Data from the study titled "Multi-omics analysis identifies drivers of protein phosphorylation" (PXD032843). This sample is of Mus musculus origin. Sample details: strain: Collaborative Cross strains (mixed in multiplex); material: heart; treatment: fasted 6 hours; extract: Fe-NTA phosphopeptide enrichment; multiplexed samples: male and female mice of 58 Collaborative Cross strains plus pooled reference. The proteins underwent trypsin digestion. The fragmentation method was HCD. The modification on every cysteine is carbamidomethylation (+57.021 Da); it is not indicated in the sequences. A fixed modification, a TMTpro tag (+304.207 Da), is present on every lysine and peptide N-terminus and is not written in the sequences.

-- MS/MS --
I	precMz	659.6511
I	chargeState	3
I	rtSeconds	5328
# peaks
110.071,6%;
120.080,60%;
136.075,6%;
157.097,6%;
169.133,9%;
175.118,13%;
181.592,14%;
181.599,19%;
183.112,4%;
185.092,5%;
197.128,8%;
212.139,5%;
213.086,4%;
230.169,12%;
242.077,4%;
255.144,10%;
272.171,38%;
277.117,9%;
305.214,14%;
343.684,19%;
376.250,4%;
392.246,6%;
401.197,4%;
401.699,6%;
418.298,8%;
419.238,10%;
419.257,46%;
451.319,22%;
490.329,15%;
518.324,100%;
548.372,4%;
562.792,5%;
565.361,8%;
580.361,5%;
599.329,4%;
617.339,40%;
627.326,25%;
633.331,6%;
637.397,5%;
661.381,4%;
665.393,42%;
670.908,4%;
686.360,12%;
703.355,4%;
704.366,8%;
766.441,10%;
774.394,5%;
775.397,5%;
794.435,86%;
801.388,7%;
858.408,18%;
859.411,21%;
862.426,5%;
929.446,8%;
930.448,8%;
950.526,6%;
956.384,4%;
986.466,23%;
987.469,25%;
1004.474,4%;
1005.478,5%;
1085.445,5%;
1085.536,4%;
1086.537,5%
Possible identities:
1. NVFEVGAGDS(+79.97)PTFPR - secure, 99%
Theoretical neutral mass: 1975.9365 Da; Mass error: -2.6 ppm; Share of listed intensity explained: 71%; Taxon: Mus musculus; Residues whose order the peaks leave open: V5-G6, G8-S10, P11-T12
Assignments: immonium F (120.080), int VG (157.097), y1 (175.118), y2-NH3 (255.144), y2 (272.171), int FE (277.117), tag ion (305.214), y6-H3PO4 2+ (343.684), y7-H3PO4 2+ (401.197), y3 (419.238), b1 (419.257), a2 (490.329), b2 (518.324), y5-H2O (599.329), y5 (617.339), a3 (637.397), b3 (665.393), y6-H3PO4 (686.360), a4 (766.441), b4 (794.435), y7-H3PO4 (801.388), y8-H3PO4 (858.408), y9-H3PO4 (929.446), y9-H3PO4 13C (930.448), b6 (950.526), y8 (956.384), y10-H3PO4 (986.466), y10-H3PO4 13C (987.469), y11-H3PO4 (1085.536), y11-H3PO4 13C (1086.537)